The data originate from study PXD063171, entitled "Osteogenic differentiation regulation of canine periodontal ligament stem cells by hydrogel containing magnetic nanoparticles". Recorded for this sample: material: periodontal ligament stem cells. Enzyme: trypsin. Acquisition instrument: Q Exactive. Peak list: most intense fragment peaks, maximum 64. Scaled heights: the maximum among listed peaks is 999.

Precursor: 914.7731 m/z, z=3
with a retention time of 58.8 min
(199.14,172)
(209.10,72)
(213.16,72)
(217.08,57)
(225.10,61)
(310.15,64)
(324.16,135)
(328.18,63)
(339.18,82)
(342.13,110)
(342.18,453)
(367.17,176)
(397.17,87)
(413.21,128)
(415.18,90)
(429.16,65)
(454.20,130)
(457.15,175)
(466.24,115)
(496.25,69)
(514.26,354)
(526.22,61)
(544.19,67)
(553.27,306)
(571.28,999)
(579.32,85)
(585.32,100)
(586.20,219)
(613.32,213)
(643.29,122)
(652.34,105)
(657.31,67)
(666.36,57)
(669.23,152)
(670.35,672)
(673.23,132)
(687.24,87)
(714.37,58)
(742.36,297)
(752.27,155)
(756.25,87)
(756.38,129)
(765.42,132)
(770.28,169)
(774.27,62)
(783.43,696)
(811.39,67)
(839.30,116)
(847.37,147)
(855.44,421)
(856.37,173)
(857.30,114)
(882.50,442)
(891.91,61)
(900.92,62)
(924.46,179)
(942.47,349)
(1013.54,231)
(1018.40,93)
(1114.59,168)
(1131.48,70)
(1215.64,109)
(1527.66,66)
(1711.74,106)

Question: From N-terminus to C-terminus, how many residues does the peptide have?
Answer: 26 residues.

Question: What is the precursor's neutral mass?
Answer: Mass (neutral) 2741.297 Da, computed as (m/z − 1.00728) × 3.

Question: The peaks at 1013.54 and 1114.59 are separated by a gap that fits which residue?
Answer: Gap of 101.05 observed, consistent with residue mass 101.05 for threonine (T).

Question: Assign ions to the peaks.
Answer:
  342.18 y3
  413.21 y4
  514.26 y5
  571.28 y6
  670.35 y7
  783.43 y8
  882.50 y9
  1013.54 y10
  1114.59 y11
  1215.64 y12
  900.92 y17++
  199.14 b2
  328.18 b3
  613.32 b6
  742.36 b7
  855.44 b8
  942.47 b9
  1527.66 b14
  324.16 y3-H2O
  496.25 y5-H2O
  553.27 y6-H2O
  652.34 y7-H2O
  765.42 y8-H2O
  891.91 y17-H2O++
  924.46 b9-H2O
  1711.74 b16-H2O
  585.32 a6
  714.37 a7
  209.10 internal AH
  213.16 internal VL
  225.10 internal HS
  310.15 internal TAH
  342.13 internal PED
  367.17 internal GTAH
  415.18 internal EDGL
  429.16 internal SPED
  457.15 internal PEDD
  586.20 internal PEDDE
  687.24 internal PEDDET

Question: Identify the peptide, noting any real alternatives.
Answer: VVEDGLELSPEDDETTMVLVGTAHSV [very high]

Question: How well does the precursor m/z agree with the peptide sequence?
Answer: That is an error of +0.8 ppm, since the calculated m/z is 914.7724.

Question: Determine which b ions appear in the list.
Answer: b2, b3, b6, b7, b8, b9 and b14.